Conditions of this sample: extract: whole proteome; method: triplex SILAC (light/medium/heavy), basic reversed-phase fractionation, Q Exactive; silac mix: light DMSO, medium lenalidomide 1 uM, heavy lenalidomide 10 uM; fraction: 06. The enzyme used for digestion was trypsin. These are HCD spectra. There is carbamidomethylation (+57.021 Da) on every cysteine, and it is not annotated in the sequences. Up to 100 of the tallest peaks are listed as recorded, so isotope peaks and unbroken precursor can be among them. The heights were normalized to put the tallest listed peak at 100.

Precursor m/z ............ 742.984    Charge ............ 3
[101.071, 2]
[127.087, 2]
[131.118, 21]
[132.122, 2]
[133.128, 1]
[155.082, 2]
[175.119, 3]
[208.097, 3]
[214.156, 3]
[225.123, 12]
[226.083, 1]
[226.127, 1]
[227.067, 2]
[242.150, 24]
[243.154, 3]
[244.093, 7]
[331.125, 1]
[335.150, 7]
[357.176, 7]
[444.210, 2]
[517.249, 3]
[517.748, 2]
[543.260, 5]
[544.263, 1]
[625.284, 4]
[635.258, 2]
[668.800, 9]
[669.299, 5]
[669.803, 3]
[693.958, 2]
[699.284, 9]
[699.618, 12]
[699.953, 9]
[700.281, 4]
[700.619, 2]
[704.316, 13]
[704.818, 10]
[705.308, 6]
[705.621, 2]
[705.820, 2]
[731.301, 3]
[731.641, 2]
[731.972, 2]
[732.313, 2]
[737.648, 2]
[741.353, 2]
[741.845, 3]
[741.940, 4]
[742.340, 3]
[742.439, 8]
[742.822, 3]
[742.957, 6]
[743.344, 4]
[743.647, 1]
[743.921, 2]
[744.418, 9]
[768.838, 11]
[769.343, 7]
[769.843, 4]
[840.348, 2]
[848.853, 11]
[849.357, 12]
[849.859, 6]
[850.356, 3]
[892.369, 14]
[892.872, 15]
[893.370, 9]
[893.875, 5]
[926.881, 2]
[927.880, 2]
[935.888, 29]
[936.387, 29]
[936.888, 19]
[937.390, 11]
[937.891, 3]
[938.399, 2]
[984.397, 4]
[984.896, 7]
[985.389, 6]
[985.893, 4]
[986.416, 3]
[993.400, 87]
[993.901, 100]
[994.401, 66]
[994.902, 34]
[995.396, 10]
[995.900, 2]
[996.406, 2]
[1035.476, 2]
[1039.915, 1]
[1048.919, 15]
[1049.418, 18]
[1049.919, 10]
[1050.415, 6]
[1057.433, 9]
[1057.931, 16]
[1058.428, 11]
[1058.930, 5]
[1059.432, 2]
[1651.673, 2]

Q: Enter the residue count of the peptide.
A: The peptide is 19 residues long.

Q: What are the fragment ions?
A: 175.119 -> y1 +R, 335.150 -> y2 +C, 635.258 -> y5 +NGE, 517.249 -> y8^2 +LRE, 625.284 -> y10^2 +SE, 668.800 -> y11^2 +S, 704.316 -> y12^2 +A, 768.838 -> y13^2 +E, 848.853 -> y14^2 +C, 892.369 -> y15^2 +S, 935.888 -> y16^2 +S, 993.400 -> y17^2 +D, 1057.433 -> y18^2 +Q, 242.150 -> b2 +IQ, 357.176 -> b3 +D, 444.210 -> b4 +S, 840.348 -> y14-NH3^2, 926.881 -> y16-H2O^2, 984.397 -> y17-H2O^2, 984.896 -> y17-NH3^2, 1048.919 -> y18-NH3^2, 225.123 -> b2-NH3, 214.156 -> a2, 244.093 -> QD internal, 331.125 -> QDS internal, 101.071 -> Imm-Q, 226.127 -> b2-NH3 M+1, 243.154 -> b2 M+1, 517.748 -> y8^2 M+1, 669.299 -> y11^2 M+1, 669.803 -> y11^2 M+2, 704.818 -> y12^2 M+1, 769.343 -> y13^2 M+1, 769.843 -> y13^2 M+2, 849.357 -> y14^2 M+1, 849.859 -> y14^2 M+2, 850.356 -> y14^2 M+3, 892.872 -> y15^2 M+1, 893.370 -> y15^2 M+2, 893.875 -> y15^2 M+3, 936.387 -> y16^2 M+1, 936.888 -> y16^2 M+2, 937.390 -> y16^2 M+3, 985.389 -> y17-NH3^2 M+1, 985.893 -> y17-NH3^2 M+2, 993.901 -> y17^2 M+1, 994.401 -> y17^2 M+2, 994.902 -> y17^2 M+3, 1049.418 -> y18-NH3^2 M+1, 1049.919 -> y18-NH3^2 M+2, 1050.415 -> y18-NH3^2 M+3, 1057.931 -> y18^2 M+1, 1058.428 -> y18^2 M+2, 1058.930 -> y18^2 M+3

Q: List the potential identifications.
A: IQDSSCEASSELRENGECR [99%]

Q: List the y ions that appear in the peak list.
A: y1, y2, y5, y8, y10, y11, y12, y13, y14, y15, y16, y17 and y18.

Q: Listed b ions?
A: b2, b3 and b4.